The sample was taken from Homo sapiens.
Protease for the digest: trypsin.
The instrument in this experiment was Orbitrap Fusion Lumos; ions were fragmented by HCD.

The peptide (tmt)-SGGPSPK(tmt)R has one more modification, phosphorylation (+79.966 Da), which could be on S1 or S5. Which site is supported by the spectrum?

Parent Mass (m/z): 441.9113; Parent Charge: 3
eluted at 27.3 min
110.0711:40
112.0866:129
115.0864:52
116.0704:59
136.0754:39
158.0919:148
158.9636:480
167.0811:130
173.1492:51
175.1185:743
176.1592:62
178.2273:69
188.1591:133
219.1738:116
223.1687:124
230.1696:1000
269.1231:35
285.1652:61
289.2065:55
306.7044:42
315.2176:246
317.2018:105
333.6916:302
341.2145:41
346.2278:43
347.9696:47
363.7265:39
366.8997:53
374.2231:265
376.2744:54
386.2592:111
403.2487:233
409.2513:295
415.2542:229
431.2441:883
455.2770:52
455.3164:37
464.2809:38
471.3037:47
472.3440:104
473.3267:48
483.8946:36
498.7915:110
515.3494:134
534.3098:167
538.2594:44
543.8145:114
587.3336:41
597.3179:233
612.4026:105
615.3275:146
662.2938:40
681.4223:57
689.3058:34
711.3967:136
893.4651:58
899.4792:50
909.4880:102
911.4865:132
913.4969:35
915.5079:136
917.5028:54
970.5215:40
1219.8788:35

Supporting ion data: b1 at 317.2018, b2 at 374.2231 and b3 at 431.2441. Fit: S5, not S1. The location is S5: (tmt)-SGGPS(ph)PK(tmt)R.

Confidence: fairly confident, 95%
What each peak is: y1 (175.12), y3^2 (315.22), b1 (317.20), b2 (374.22), b3 (431.24), y1-NH3 (158.09), y2-NH3 (515.35), y3-NH3 (612.40), y3-NH3^2 (306.70), y7-H3PO4^2 (455.28), b5-H3PO4 (597.32), a1 (289.21), a2 (346.23), a3 (403.25), prec-H3PO4^3 (409.25), internal-PK(tmt) (455.32), immonium R-NH3 (112.09), intact tag (230.17)